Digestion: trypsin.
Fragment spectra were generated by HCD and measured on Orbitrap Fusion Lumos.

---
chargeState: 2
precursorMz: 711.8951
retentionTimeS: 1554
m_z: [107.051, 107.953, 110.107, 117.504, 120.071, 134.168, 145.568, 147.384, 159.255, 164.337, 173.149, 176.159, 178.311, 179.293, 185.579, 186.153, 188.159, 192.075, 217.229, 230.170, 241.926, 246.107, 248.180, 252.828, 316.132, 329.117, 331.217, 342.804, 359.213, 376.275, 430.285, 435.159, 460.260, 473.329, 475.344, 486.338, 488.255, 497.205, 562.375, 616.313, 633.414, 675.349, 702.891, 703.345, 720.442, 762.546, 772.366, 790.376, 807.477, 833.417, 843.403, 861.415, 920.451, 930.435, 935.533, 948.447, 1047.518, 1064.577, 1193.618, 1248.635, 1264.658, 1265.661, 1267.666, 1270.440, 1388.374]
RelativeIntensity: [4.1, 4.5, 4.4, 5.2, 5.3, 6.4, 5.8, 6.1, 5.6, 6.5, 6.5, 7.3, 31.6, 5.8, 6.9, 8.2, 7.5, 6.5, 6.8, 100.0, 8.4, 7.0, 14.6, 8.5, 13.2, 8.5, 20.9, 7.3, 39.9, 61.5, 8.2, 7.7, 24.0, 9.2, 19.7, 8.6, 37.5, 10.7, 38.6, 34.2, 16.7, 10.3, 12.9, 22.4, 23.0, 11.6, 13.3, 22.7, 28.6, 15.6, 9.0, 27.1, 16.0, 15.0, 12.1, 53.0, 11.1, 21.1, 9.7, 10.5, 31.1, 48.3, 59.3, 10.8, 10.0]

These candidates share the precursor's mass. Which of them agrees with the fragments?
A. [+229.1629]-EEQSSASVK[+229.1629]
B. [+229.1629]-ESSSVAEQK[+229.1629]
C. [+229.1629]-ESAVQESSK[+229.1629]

A
Matched b and y ion counts: 16 for A, 4 for B and 4 for C.

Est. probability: 99%
Ions assigned: 376.275 is y1 | 475.344 is y2 | 562.375 is y3 | 633.414 is y4 | 720.442 is y5 | 807.477 is y6 | 935.533 is y7 | 1064.577 is y8 | 359.213 is b1 | 488.255 is b2 | 616.313 is b3 | 703.345 is b4 | 790.376 is b5 | 861.415 is b6 | 948.447 is b7 | 1047.518 is b8 | 772.366 is b5-H2O | 843.403 is b6-H2O | 930.435 is b7-H2O | 331.217 is a1 | 460.260 is a2 | 675.349 is a4 | 833.417 is a6 | 920.451 is a7 | 702.891 is prec-H2O++ | 246.107 is SSA internal | 230.170 is cleaved tag